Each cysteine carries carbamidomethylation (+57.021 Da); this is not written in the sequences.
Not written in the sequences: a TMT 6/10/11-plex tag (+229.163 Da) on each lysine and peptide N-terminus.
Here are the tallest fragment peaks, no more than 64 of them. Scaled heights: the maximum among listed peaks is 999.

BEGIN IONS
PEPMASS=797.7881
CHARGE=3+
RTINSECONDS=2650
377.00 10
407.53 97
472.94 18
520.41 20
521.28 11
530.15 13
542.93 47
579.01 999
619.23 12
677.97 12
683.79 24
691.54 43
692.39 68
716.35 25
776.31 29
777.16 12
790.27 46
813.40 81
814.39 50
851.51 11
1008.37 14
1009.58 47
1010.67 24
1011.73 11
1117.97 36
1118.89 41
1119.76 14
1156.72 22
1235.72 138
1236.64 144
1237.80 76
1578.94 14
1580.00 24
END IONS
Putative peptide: FNSLPRPDPEPVPPVGSK - 99%
Cleavages seen: 6 of 17
Taxon: Homo sapiens
Stretches of unproven order: F1-L4, P5-D8, P9-E10, P11-V12, P14-V15, G16-K18
Fragment assignments:
  579.01 b8++
  1236.64 b9-NH3
  1235.72 y10
  407.53 y6++
  813.40 y6
  1237.80 b9-NH3 iso1
  814.39 y6 iso1
  1009.58 y8
  790.27 b12++
  691.54 b4
  716.35 y5
  1010.67 y8 iso1
  1156.72 b8
  520.41 y3
  1578.94 b12

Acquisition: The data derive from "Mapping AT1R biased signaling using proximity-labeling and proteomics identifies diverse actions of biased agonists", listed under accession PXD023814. The sample comes from Homo sapiens. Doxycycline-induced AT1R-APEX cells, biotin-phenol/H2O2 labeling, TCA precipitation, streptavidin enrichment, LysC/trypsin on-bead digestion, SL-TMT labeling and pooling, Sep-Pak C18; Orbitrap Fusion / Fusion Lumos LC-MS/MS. Sample conditions: material: cells (streptavidin-enriched proximity-labeled proteins); genotype: doxycycline-inducible AT1R-APEX overexpression; extract: biotin-streptavidin enrichment; method: TMT multiplexed labeling, Orbitrap. Protein cleavage by trypsin. Fragmentation was carried out by CID. Fragment masses are of low resolution, good to about 0.5 m/z.